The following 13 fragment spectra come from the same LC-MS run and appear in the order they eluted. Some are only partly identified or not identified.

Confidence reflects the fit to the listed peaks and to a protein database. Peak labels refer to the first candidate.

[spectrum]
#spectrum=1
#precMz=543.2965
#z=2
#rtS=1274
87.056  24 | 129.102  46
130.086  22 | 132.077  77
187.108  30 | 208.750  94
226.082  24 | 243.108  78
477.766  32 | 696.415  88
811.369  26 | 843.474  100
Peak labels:
87.056: a1
129.102: y1-H2O
130.086: y1-NH3
226.082: b2-NH3
243.108: b2
477.766: y9-NH3²⁺
696.415: y7
811.369: b8
843.474: y8
Sequence: NQFGGHAVKK (0.90)
Modifications: none
Elemental formula: C48H76N16O13
Precursor mass error: +0.6 ppm
Species: Amycolatopsis mediterranei
Residues whose order the peaks leave open: N1-Q2, G4-V8

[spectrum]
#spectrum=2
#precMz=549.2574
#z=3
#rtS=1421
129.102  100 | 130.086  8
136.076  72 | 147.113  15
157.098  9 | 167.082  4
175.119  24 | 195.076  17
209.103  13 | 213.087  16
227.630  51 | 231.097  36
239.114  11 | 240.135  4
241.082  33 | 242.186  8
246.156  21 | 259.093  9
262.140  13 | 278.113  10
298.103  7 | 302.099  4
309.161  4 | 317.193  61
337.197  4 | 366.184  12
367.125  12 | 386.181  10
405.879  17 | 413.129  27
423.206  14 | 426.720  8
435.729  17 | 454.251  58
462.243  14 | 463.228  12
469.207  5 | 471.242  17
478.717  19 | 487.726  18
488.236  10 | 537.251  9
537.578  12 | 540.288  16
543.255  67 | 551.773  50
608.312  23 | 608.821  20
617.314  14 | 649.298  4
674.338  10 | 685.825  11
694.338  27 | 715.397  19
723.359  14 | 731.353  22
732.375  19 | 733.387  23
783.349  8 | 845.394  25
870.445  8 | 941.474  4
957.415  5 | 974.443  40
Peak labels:
136.076: Y immonium
175.119: y1
209.103: internal-HA
227.630: y4²⁺
231.097: a2
241.082: b2-H2O
242.186: internal-LK
246.156: y2
259.093: b2
278.113: internal-GGY
298.103: b3-H2O
302.099: internal-EGD
309.161: y5²⁺
317.193: y3
366.184: y7²⁺
413.129: b4-H2O
423.206: y8²⁺
454.251: y4
463.228: y13³⁺
478.717: y9-H2O²⁺
487.726: y9²⁺
543.255: p-H2O³⁺
551.773: y10²⁺
608.312: y11²⁺
617.314: y5
674.338: y6
685.825: y13-NH3²⁺
694.338: y13²⁺
731.353: y7
783.349: b7-H2O
845.394: y8
957.415: y9-NH3
974.443: y9
Sequence: EEGDLKENGGYHAAR (0.99)
Modifications: none
Elemental formula: C68H104N22O26
Precursor mass error: +0.7 ppm
Species: Amycolatopsis mediterranei
Residues whose order the peaks leave open: G3-D4

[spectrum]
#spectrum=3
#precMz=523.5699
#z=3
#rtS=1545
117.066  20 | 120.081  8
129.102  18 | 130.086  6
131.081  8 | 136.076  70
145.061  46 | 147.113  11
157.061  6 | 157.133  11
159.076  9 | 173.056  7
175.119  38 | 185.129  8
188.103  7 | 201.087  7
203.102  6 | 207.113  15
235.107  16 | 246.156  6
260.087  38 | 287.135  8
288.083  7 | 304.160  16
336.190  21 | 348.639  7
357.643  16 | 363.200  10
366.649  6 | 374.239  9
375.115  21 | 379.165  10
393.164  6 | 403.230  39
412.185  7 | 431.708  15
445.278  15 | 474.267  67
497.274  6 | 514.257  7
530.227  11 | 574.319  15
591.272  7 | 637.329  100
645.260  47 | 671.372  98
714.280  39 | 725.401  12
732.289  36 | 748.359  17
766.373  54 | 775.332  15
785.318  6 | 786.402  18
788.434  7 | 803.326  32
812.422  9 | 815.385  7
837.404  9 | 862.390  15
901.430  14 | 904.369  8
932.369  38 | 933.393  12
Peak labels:
117.066: internal-SG-CO
131.081: internal-SA-CO
136.076: Y immonium
145.061: internal-SG
159.076: internal-SA
173.056: internal-GD
175.119: y1
201.087: internal-AE
207.113: internal-YA-CO
235.107: internal-YA
260.087: internal-GDS
287.135: y2-NH3
304.160: y2
357.643: b8-H2O²⁺
366.649: b8²⁺
375.115: internal-DSGD
393.164: b9-H2O²⁺
403.230: y3
474.267: y4
530.227: b6
637.329: y5
645.260: b7
714.280: b8-H2O
732.289: b8
748.359: y6-H2O
766.373: y6
775.332: a9
785.318: b9-H2O
803.326: b9
837.404: y7
904.369: a10
932.369: b10
Sequence: GRGDSGDSAEYAVER (0.99)
Modifications: none
Elemental formula: C62H97N21O27
Precursor mass error: +1.0 ppm
Species: Amycolatopsis mediterranei
Residues whose order the peaks leave open: G1-G6

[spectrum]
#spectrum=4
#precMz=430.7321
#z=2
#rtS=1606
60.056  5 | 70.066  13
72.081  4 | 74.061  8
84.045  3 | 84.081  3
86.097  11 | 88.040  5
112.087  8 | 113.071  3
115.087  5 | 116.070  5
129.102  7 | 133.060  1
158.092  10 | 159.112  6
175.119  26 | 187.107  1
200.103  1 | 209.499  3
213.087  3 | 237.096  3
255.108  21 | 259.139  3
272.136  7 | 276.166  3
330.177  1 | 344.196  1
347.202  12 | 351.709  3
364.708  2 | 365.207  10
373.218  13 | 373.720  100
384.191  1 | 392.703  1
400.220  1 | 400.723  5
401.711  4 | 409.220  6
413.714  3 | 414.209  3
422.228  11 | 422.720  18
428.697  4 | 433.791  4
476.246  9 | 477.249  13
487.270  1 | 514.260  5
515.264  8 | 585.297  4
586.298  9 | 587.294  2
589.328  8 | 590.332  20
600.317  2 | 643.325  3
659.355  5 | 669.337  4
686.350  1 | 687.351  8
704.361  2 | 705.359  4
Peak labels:
74.061: T immonium
84.045: E-H2O immonium
86.097: L/I immonium
88.040: a1
112.087: R-NH3 immonium
158.092: y1-NH3
175.119: y1
255.108: b2-NH3
259.139: y2-NH3
272.136: b2
276.166: y2
330.177: y3-NH3
347.202: y3
364.708: y6-NH3²⁺
373.218: y6²⁺
476.246: y4
514.260: b4
585.297: b5
589.328: y5
686.350: b6
Sequence: DRIEATR (0.99)
Modifications: none
Elemental formula: C34H61N13O13
Precursor mass error: -1.8 ppm
Species: Amycolatopsis mediterranei
Residues whose order the peaks leave open: none

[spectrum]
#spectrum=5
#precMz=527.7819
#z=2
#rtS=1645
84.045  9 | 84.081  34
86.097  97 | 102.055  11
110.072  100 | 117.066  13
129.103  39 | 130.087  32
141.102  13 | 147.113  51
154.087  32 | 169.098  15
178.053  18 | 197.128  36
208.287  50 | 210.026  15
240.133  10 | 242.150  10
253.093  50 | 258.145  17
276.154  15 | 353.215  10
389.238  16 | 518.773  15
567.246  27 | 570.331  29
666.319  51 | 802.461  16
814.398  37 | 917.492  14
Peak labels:
84.045: E-H2O immonium
84.081: K-NH3 immonium
86.097: L/I immonium
102.055: E immonium
110.072: H immonium
129.103: y1-H2O
130.087: y1-NH3
147.113: y1
253.093: b2
258.145: y2-H2O
276.154: y2
389.238: y3
518.773: p-H2O²⁺
567.246: b6
666.319: b7
802.461: y8
917.492: y9
Sequence: HDGVSAVIEK (0.99)
Modifications: none
Elemental formula: C45H75N13O16
Precursor mass error: +3.6 ppm
Species: Amycolatopsis mediterranei
Residues whose order the peaks leave open: G3-A6

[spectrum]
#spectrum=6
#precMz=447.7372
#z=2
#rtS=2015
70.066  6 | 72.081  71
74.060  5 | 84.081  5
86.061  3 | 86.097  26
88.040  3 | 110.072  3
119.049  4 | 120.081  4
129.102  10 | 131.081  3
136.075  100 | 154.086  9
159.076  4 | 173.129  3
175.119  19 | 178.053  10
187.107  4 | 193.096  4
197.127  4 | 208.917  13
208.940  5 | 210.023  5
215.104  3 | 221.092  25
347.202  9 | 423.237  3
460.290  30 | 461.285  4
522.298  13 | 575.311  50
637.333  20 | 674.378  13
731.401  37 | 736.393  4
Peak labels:
72.081: V immonium
74.060: T immonium
86.097: L/I immonium
88.040: D immonium
136.075: Y immonium
175.119: y1
187.107: internal-VD-CO
193.096: a2
215.104: internal-VD
221.092: b2
347.202: y3
460.290: y4
575.311: y5
674.378: y6
731.401: y7
Sequence: YGVDLTAR (0.99)
Modifications: none
Elemental formula: C39H63N11O13
Precursor mass error: -0.9 ppm
Species: Amycolatopsis mediterranei
Residues whose order the peaks leave open: T6-A7

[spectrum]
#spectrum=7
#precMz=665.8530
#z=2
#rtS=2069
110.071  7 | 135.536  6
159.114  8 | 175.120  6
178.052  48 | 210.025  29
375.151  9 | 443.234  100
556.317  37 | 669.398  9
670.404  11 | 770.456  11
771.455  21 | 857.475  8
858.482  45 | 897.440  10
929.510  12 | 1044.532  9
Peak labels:
159.114: a2
175.120: y1
375.151: internal-STDA
443.234: y4
556.317: y5
669.398: y6
770.456: y7
857.475: y8
Sequence: VSTDASTIIPGNR (0.99)
Modifications: none
Elemental formula: C55H95N17O21
Precursor mass error: +2.0 ppm
Species: Amycolatopsis mediterranei
Residues whose order the peaks leave open: V1-A5, P10-N12

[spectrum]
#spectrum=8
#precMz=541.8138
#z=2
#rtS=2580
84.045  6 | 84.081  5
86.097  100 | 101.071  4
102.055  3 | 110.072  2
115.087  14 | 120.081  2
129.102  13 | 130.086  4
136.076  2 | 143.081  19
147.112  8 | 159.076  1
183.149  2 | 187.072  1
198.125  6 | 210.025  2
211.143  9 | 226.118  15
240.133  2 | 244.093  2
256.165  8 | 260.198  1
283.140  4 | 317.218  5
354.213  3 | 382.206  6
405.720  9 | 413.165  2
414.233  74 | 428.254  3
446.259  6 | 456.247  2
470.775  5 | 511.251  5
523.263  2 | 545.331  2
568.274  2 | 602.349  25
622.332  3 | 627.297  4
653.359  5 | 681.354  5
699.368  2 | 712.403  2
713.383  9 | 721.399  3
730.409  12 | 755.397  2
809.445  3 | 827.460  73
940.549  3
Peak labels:
84.045: E-H2O immonium
84.081: K-NH3 immonium
86.097: L/I immonium
101.071: Q immonium
102.055: E immonium
115.087: a2
129.102: y1-H2O
130.086: y1-NH3
143.081: b2
147.112: y1
159.076: internal-EG-CO
183.149: internal-LP-CO
187.072: internal-EG
198.125: internal-PQ-CO
211.143: internal-LP
226.118: internal-PQ
256.165: b3
260.198: y2
283.140: internal-PQG
317.218: y3
382.206: internal-PQGV
405.720: y8-NH3²⁺
414.233: y8²⁺
428.254: y4-H2O
446.259: y4
470.775: y9²⁺
511.251: internal-PQGVE
545.331: y5
568.274: internal-PQGVEG
602.349: y6
712.403: y7-H2O
713.383: y7-NH3
730.409: y7
809.445: y8-H2O
827.460: y8
940.549: y9
Sequence: AALPQGVEGLK (0.99)
Modifications: none
Elemental formula: C48H83N13O15
Precursor mass error: -0.1 ppm
Species: Amycolatopsis mediterranei
Residues whose order the peaks leave open: none

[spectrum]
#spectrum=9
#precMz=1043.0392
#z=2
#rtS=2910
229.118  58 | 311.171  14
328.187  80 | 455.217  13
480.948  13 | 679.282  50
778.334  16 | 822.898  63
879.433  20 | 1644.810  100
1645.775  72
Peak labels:
229.118: b2
311.171: internal-PGGV
328.187: b3
679.282: y5
822.898: y15²⁺
879.433: y16²⁺
1644.810: y15
Sequence: EVVLPGGVSEVQLVTEC[Carbamidomethyl]NR (0.60)

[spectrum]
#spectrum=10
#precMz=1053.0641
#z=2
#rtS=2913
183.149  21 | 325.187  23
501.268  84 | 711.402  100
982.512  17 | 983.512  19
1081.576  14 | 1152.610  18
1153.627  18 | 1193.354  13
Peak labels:
501.268: y5
711.402: y7
982.512: y10
983.512: y10 13C
1081.576: y11
1152.610: y12
Sequence: LEPINSGEIAVDGVPLPAEGK (0.90)
Modifications: none
Elemental formula: C93H153N23O32
Precursor mass error: +4.0 ppm
Species: Amycolatopsis mediterranei
Residues whose order the peaks leave open: L1-I9, D12-V14, P15-L16, P17-K21

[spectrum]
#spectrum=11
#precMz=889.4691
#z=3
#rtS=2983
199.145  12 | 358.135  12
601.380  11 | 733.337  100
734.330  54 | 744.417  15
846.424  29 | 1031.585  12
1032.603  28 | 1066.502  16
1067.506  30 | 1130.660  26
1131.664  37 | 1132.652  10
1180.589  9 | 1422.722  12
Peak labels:
199.145: b2
358.135: internal-GGQD
601.380: b5
733.337: y7
744.417: b14²⁺
846.424: y8
1031.585: b9
1066.502: y10
1130.660: b10
Sequence: VVVFRPVYAVGGQDLGYLPGSESEK (0.90)
Modifications: none
Elemental formula: C122H188N30O37
Precursor mass error: +3.9 ppm
Species: Amycolatopsis mediterranei
Residues whose order the peaks leave open: V3-R5, P6-A9, G11-D14, G16-Y17, P19-K25

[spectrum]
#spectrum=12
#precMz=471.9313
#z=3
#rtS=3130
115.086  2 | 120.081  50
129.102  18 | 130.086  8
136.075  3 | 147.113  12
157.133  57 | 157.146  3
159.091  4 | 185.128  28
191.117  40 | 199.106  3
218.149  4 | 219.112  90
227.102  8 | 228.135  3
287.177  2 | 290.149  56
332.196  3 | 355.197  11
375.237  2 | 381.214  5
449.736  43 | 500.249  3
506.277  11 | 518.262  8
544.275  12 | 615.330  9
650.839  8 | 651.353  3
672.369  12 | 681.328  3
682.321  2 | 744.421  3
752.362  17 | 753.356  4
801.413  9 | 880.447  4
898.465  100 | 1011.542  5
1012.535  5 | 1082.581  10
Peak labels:
120.081: F immonium
129.102: y1-H2O
130.086: y1-NH3
136.075: Y immonium
147.113: y1
157.133: a2
185.128: b2
191.117: internal-AF-CO
199.106: internal-PE-CO
218.149: y2
219.112: internal-AF
227.102: internal-PE
290.149: internal-AFA
332.196: b3
355.197: internal-PEK
381.214: y3
449.736: y7²⁺
506.277: y8²⁺
518.262: internal-PEKY
544.275: y4
615.330: y10²⁺
672.369: y5
752.362: internal-PEKYYA
801.413: y6
880.447: y7-H2O
898.465: y7
1011.542: y8
1082.581: y9
Sequence: IAFALPEKYYAK (0.99)
Modifications: none
Elemental formula: C70H104N14O17
Precursor mass error: +1.2 ppm
Species: Amycolatopsis mediterranei
Residues whose order the peaks leave open: I1-A2

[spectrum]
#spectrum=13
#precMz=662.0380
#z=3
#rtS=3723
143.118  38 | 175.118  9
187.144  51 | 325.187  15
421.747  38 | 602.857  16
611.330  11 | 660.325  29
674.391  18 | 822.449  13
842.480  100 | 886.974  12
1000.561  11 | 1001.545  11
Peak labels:
175.118: y1
325.187: b3
421.747: y9²⁺
674.391: y7
842.480: y9
1000.561: y11
Sequence: NPLITLNAFSAPAGSLGGKR (0.90)
Modifications: none
Elemental formula: C88H146N26O26
Precursor mass error: +1.0 ppm
Species: Amycolatopsis mediterranei
Residues whose order the peaks leave open: N1-L3, I4-F9, S10-A11, P12-A13, G14-K19

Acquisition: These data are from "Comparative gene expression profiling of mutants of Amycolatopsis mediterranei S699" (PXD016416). Derived from Amycolatopsis mediterranei S699. Sample conditions: material: cells. The protease here was trypsin. MS instrument: Q Exactive.